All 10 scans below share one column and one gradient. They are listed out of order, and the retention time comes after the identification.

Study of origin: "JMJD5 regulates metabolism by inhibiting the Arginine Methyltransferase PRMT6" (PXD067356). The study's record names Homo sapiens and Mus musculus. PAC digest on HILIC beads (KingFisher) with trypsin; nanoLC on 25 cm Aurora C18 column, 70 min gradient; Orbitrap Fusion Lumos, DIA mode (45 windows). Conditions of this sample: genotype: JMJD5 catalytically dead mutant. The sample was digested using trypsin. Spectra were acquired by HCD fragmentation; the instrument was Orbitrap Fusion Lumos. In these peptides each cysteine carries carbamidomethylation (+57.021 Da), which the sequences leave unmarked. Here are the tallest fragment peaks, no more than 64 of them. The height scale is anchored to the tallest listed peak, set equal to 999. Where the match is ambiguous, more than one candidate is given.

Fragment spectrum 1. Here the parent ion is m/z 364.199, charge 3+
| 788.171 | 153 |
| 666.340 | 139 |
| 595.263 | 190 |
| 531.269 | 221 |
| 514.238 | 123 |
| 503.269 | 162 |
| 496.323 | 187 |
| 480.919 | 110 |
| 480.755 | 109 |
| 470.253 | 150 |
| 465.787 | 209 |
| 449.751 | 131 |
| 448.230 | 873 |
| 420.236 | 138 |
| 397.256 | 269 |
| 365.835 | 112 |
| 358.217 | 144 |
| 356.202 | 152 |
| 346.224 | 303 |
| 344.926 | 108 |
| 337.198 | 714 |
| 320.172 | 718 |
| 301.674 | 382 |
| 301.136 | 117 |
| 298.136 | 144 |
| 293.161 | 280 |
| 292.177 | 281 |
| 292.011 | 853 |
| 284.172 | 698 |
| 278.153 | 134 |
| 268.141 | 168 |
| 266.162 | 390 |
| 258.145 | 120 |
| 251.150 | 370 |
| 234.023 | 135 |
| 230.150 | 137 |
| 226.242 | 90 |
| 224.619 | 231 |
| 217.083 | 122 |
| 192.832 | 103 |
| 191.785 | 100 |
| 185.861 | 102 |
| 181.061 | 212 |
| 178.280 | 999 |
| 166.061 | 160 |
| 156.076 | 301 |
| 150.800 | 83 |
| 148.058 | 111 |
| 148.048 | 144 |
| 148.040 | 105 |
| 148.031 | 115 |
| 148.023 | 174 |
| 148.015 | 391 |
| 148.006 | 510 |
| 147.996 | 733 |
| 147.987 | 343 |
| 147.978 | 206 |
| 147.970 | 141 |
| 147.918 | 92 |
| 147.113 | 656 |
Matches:
#1 RYQM[+15.9949]VIHK - 99%
Assignments: y1 147.11 | b3++ 224.62 | y2-H2O 266.16 | y2 284.17 | a2 292.18 | b4++ 298.14 | b2 320.17 | y3 397.26 | a3 420.24 | b3 448.23 | y4 496.32 | b4-CH4SO 531.27 | b4 595.26
Elution time: 12.2 minutes

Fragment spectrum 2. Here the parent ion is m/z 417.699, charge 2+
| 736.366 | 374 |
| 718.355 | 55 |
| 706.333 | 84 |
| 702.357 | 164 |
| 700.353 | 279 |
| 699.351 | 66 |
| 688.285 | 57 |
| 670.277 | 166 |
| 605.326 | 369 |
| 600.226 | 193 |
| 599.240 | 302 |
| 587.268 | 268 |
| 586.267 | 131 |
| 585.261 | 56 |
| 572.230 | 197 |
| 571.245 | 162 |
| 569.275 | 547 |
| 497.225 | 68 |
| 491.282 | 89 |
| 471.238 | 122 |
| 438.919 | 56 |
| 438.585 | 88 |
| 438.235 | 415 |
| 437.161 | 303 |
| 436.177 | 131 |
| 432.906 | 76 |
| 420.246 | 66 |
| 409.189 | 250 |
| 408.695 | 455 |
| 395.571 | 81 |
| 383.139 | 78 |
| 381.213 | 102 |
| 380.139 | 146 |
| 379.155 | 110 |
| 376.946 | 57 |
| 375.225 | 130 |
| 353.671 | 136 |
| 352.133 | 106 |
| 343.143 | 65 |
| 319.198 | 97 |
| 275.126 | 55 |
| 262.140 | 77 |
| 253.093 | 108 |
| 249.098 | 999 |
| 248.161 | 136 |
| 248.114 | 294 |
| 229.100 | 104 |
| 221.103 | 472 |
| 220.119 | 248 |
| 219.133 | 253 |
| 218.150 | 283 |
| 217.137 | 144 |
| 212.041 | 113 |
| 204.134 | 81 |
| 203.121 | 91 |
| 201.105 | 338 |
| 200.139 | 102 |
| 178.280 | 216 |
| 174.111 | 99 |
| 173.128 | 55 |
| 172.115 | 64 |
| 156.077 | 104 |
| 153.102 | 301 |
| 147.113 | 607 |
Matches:
#1 QHMGYAK - 99%
Assignments: y1 147.11 | y2-H2O 200.14 | y2 218.15 | b2-H2O 248.11 | b2-NH3 249.10 | int(MGY) 352.13 | y6++ 353.67 | b3-H2O 379.16 | b3-NH3 380.14 | y3 381.21 | prec-H2O++ 408.70 | prec-NH3++ 409.19 | b4-H2O 436.18 | b4-NH3 437.16 | y4 438.24 | y5 569.28 | b5-H2O 599.24 | b5-NH3 600.23 | b6-H2O 670.28 | b6 688.29 | y6 706.33
Elution time: 7.4 minutes

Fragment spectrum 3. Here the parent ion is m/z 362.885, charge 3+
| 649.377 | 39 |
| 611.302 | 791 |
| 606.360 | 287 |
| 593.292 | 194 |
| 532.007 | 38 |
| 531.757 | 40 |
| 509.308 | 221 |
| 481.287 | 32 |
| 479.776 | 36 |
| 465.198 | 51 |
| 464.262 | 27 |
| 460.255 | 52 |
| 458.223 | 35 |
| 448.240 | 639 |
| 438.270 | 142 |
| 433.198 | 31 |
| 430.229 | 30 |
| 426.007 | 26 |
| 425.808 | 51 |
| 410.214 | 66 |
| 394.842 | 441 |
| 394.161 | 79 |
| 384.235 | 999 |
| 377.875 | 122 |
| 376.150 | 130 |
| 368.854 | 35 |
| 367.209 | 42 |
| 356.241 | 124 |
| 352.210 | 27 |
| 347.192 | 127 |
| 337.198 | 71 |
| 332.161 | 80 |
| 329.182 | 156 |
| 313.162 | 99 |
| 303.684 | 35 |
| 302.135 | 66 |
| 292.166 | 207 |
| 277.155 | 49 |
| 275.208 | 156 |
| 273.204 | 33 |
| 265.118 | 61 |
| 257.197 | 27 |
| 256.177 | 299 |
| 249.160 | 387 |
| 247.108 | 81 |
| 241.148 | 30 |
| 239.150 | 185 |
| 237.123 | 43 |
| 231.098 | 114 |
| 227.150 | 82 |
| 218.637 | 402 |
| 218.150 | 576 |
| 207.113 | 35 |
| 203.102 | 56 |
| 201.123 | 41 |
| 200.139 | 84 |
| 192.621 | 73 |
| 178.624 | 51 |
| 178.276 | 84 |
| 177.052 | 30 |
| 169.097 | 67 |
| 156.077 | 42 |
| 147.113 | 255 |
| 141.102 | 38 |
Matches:
#1 VRQPPAYKK - 99%
Assignments: y1 147.11 | b3++ 192.62 | b2-NH3 239.15 | b4++ 241.15 | b2 256.18 | y2-H2O 257.20 | y2 275.21 | y5++ 303.68 | int(PAY) 332.16 | y6++ 352.21 | a3 356.24 | b3-NH3 367.21 | b3 384.24 | y3 438.27 | int(PAYK) 460.26 | b4-NH3 464.26 | b4 481.29 | y4 509.31 | y5 606.36 | b6 649.38
Elution time: 9.7 minutes

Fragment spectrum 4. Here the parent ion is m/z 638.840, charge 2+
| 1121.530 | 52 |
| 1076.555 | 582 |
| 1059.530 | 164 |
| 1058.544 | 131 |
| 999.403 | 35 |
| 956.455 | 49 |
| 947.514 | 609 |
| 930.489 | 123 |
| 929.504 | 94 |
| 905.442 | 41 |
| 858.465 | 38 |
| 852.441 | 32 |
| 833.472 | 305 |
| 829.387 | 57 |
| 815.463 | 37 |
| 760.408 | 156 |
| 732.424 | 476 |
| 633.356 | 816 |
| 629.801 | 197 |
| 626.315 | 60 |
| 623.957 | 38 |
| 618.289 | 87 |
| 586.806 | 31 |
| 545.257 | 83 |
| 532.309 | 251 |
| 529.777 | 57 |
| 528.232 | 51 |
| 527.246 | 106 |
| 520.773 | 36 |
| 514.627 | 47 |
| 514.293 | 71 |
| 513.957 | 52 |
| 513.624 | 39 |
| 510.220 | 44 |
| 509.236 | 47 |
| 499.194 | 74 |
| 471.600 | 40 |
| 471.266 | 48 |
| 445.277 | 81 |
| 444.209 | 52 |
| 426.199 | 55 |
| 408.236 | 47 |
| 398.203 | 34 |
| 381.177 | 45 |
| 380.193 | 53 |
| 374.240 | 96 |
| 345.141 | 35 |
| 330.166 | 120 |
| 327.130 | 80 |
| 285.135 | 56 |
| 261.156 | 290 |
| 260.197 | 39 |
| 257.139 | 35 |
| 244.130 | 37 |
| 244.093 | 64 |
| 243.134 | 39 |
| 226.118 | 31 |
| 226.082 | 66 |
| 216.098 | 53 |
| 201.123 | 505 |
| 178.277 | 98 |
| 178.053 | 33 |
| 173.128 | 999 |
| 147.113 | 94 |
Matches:
#1 SLENTVTSAINK - 99%
Assignments: y1 147.11 | a2 173.13 | b2 201.12 | int(NT) 216.10 | int(EN-H2O) 226.08 | int(LE) 243.13 | int(EN) 244.09 | y2-NH3 244.13 | y2 261.16 | int(ENT-H2O) 327.13 | b3 330.17 | int(ENT) 345.14 | y3 374.24 | y8-H2O++ 408.24 | b4-H2O 426.20 | b4 444.21 | y4 445.28 | y5-H2O 514.29 | b5-H2O 527.25 | b5-NH3 528.23 | y10-H2O++ 529.78 | y5 532.31 | b5 545.26 | y11-NH3++ 586.81 | b6-H2O 626.32 | y6 633.36 | y7 732.42 | y8-H2O 815.46 | y8 833.47 | y9-H2O 929.50 | y9-NH3 930.49 | y9 947.51 | y10-H2O 1058.54 | y10-NH3 1059.53 | y10 1076.56
Elution time: 32.2 minutes

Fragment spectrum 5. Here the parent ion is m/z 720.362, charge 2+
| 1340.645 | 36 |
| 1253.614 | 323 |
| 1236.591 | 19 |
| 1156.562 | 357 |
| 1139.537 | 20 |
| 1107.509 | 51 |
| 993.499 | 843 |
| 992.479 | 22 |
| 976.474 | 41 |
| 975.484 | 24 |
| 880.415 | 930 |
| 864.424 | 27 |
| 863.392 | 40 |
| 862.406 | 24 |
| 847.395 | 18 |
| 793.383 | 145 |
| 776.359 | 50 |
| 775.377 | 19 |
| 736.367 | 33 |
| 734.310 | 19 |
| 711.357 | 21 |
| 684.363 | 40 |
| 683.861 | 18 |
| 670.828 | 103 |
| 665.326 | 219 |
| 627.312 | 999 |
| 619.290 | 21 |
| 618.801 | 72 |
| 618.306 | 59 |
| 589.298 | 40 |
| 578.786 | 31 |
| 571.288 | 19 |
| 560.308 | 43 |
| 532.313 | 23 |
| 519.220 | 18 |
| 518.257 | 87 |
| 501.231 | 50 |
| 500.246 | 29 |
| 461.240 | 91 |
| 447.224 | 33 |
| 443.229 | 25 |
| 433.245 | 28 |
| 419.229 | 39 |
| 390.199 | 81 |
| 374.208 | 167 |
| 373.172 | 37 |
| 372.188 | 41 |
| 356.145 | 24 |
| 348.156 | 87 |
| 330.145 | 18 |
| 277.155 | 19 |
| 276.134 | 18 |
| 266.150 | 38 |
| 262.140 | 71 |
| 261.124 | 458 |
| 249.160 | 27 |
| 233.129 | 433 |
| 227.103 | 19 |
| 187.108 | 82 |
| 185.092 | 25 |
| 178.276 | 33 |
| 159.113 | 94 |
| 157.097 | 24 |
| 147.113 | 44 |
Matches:
#1 VSPYLSQFQQDK - 99%
Assignments: y1 147.11 | int(SP-CO) 157.10 | a2 159.11 | int(SP) 185.09 | b2 187.11 | int(PY-CO) 233.13 | int(YL-CO) 249.16 | int(PY) 261.12 | y2 262.14 | b3-H2O 266.15 | int(QF) 276.13 | int(YL) 277.16 | int(SPY-H2O) 330.15 | int(SPY) 348.16 | y3-H2O 372.19 | y3-NH3 373.17 | int(PYL) 374.21 | y3 390.20 | a4 419.23 | b4 447.22 | int(SPYL) 461.24 | y4-H2O 500.25 | y4-NH3 501.23 | y4 518.26 | int(FQQD) 519.22 | a5 532.31 | b5 560.31 | y9++ 578.79 | int(PYLSQ) 589.30 | y10-H2O++ 618.31 | y10-NH3++ 618.80 | y10++ 627.31 | y5 665.33 | y11++ 670.83 | prec-H2O++ 711.36 | int(PYLSQF) 736.37 | y6-H2O 775.38 | y6-NH3 776.36 | y6 793.38 | y7-H2O 862.41 | y7-NH3 863.39 | y7 880.42 | y8-H2O 975.48 | y8-NH3 976.47 | y8 993.50 | y9-NH3 1139.54 | y9 1156.56 | y10-NH3 1236.59 | y10 1253.61 | y11 1340.65
Elution time: 32.8 minutes

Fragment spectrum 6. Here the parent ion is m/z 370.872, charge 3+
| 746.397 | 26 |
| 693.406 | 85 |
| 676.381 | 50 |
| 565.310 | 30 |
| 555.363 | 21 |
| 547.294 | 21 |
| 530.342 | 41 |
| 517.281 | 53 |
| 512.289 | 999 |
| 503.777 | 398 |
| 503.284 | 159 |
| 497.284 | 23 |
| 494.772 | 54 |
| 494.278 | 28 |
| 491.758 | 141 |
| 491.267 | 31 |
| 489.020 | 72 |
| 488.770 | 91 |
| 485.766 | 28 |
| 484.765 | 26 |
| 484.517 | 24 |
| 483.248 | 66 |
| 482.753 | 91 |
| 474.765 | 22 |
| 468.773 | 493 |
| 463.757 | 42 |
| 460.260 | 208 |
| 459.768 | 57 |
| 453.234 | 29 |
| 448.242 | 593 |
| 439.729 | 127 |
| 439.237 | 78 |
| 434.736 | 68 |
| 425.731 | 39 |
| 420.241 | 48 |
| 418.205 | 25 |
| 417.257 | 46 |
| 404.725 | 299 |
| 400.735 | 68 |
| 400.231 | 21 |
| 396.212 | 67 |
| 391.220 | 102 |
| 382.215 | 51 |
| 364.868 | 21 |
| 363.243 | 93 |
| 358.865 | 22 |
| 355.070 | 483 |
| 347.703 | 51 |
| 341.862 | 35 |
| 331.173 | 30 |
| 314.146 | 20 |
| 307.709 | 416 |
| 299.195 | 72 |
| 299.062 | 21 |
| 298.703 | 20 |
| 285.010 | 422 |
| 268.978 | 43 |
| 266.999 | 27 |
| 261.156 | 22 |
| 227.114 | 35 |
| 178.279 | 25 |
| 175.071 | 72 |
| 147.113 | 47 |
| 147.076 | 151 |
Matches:
#1 SSSRYLRNK - 99%
Assignments: a2 147.08 | y1 147.11 | b2 175.07 | y2 261.16 | int(SSR) 331.17 | y8+++ 341.86 | prec-H2O+++ 364.87 | y3-NH3 400.23 | y3 417.26 | b4 418.21 | b7++ 425.73 | y7-H2O++ 459.77 | y7-NH3++ 460.26 | y7++ 468.77 | b8++ 482.75 | y8-H2O++ 503.28 | y8-NH3++ 503.78 | y8++ 512.29 | y4 530.34 | y5-NH3 676.38 | y5 693.41
Elution time: 7.2 minutes

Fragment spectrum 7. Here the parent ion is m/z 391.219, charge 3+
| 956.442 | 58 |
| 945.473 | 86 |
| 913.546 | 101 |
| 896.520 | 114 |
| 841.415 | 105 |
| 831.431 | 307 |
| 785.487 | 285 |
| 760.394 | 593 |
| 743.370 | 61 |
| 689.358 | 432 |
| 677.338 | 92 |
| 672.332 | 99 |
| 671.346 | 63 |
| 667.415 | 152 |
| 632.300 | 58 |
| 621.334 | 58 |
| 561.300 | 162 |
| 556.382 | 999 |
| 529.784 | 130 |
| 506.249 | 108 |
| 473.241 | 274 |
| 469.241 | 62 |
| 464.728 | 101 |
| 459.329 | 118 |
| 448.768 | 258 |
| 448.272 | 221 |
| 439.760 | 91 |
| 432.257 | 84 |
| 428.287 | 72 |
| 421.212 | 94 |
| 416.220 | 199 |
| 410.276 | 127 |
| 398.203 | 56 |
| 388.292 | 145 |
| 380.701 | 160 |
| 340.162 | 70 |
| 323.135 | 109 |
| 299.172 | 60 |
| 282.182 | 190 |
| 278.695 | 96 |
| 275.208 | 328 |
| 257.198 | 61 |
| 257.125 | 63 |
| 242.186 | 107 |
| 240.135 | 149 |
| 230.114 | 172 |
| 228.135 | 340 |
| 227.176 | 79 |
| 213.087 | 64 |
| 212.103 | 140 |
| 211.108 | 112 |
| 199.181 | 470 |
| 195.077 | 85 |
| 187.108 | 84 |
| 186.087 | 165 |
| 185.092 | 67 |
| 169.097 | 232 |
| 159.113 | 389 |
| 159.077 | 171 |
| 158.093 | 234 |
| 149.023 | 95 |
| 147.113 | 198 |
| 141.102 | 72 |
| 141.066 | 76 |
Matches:
#1 LLNAAQEREK - 99%
Assignments: y1 147.11 | a2 199.18 | b2 227.18 | int(NAA) 257.13 | int(LNA) 299.17 | y6++ 380.70 | y7++ 416.22 | y3 432.26 | y8-NH3++ 464.73 | y8++ 473.24 | y9++ 529.78 | y4 561.30 | y5-H2O 671.35 | y5-NH3 672.33 | y5 689.36 | y6-NH3 743.37 | y6 760.39 | y7 831.43 | y8 945.47
Another precursor seems to contribute: ASVQTQPAIKK [z=3] - b2 159.08 | y2 275.21 | y3 388.29 | y4 459.33 | y5 556.38 | y7 785.49 | y8 913.55
Elution time: 17.6 minutes

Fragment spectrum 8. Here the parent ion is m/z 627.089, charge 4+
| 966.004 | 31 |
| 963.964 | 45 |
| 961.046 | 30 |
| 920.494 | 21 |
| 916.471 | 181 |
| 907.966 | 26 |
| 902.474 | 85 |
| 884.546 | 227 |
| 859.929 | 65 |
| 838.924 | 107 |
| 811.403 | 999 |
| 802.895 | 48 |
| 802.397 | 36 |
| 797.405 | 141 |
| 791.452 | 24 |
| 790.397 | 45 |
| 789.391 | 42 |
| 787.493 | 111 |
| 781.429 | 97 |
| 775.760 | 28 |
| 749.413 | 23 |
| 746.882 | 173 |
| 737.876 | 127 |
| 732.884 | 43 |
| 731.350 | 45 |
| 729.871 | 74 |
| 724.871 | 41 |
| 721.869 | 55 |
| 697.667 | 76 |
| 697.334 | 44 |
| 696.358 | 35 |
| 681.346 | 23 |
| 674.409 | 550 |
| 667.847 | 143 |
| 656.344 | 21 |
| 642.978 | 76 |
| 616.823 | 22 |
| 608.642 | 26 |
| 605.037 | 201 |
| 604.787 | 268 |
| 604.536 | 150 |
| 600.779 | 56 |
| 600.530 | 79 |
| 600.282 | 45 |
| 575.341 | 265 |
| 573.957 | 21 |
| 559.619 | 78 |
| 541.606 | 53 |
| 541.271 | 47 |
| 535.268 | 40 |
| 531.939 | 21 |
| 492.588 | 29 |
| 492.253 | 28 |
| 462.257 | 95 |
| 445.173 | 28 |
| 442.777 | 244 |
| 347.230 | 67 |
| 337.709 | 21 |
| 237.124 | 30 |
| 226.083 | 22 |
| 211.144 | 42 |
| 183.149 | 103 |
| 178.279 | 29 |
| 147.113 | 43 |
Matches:
#1 YPESRIGRLFDGTEPIVLDSLK - 99%
Assignments: y1 147.11 | int(PI-CO) 183.15 | int(PI) 211.14 | y6++ 337.71 | y3 347.23 | y8++ 442.78 | y4 462.26 | b14+++ 541.27 | b14+++ isotope 541.61 | y5 575.34 | b11++ 667.85 | y6 674.41 | b12++ 696.36 | b13-H2O++ 737.88 | b13++ 746.88 | y21+++ 781.43 | y7 787.49 | b14-H2O++ 802.40 | b14-NH3++ 802.90 | b14++ 811.40 | b15++ 859.93 | y8 884.55 | b16-NH3++ 907.97 | b16++ 916.47 | b17++ 966.00
Elution time: 46.8 minutes

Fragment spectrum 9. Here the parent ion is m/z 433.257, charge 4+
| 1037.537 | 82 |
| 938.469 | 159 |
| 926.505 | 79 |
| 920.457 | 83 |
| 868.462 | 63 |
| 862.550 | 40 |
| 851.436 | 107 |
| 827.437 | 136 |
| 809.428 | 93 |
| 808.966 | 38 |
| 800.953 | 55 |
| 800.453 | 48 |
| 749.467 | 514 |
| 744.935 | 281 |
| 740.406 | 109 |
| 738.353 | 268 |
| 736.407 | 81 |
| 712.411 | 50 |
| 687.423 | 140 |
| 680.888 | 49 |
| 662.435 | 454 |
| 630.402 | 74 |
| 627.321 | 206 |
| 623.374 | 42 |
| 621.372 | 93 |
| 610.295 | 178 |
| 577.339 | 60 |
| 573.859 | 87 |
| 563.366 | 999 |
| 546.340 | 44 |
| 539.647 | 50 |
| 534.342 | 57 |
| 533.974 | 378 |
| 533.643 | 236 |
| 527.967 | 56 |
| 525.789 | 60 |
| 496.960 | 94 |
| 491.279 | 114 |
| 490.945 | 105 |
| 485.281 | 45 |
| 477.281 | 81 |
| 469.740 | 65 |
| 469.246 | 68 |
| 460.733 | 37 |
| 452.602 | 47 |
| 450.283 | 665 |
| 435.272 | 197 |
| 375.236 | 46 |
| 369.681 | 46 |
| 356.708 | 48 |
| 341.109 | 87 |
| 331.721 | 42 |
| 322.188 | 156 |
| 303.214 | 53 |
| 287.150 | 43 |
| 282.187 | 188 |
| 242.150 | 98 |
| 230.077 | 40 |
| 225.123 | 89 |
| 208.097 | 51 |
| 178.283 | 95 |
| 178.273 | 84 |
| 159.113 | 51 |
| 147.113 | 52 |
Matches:
#1 LQDNLRQLSVLFRK - 99%
Assignments: y1 147.11 | b2-NH3 225.12 | int(DN) 230.08 | b2 242.15 | y4++ 282.19 | y2 303.21 | y5++ 331.72 | y6++ 375.24 | y3 450.28 | int(RQLS) 485.28 | b8++ 491.28 | y12+++ 496.96 | b9-H2O++ 525.79 | y13+++ 539.65 | y4-NH3 546.34 | y4 563.37 | y9++ 573.86 | prec+++ 577.34 | y10++ 630.40 | y5 662.44 | y11++ 687.42 | a6 712.41 | b6 740.41 | y12++ 744.94 | y6 749.47 | y13-NH3++ 800.45 | y13-NH3++ isotope 800.95 | y13++ 808.97 | b7-NH3 851.44 | y7 862.55 | b7 868.46
Elution time: 39.8 minutes

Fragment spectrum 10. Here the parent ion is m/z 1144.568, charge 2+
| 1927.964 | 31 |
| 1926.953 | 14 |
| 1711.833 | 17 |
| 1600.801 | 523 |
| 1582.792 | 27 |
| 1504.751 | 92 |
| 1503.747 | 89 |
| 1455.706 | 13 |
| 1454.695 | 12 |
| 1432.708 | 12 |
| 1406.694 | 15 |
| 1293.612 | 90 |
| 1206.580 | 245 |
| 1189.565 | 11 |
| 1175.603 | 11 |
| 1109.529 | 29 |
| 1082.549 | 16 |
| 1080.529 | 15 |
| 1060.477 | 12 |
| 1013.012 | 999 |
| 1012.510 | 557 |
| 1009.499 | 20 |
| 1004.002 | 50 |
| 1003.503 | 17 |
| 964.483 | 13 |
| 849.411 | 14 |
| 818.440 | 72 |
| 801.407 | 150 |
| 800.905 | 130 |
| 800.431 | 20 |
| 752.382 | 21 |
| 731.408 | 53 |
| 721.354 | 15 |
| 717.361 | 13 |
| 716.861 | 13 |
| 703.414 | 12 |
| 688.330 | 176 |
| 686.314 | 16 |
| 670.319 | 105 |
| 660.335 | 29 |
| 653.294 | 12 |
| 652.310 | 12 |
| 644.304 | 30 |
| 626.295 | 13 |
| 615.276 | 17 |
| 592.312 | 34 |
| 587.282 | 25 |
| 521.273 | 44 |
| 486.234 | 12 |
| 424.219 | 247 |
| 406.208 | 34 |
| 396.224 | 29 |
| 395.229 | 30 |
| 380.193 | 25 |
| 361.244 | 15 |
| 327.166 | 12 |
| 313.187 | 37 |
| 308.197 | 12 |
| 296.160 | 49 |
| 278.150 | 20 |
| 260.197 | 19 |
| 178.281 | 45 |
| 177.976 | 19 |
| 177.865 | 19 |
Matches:
#1 YTPPTQPPISPPYQEACTLK - 99%
Assignments: y2 260.20 | int(TPP-H2O) 278.15 | int(TPP) 296.16 | int(PPI) 308.20 | int(PTQ) 327.17 | y3 361.24 | int(PPIS) 395.23 | int(PPTQ) 424.22 | int(PPYQ) 486.23 | y4 521.27 | y5 592.31 | int(PPYQE) 615.28 | a6 660.34 | b6-H2O 670.32 | int(PPYQEA) 686.31 | b6 688.33 | y6 721.35 | y13++ 752.38 | y14++ 800.91 | y14++ isotope 801.41 | y7 849.41 | y18-H2O++ 1003.50 | y18-NH3++ 1004.00 | y18++ 1012.51 | y18++ isotope 1013.01 | b10 1082.55 | y9 1109.53 | y10-NH3 1189.57 | y10 1206.58 | y11 1293.61 | y12 1406.69 | y13 1503.75 | y13 isotope 1504.75 | y14-H2O 1582.79 | y14 1600.80 | y15-NH3 1711.83 | y17 1926.95 | y17 isotope 1927.96
Elution time: 37.7 minutes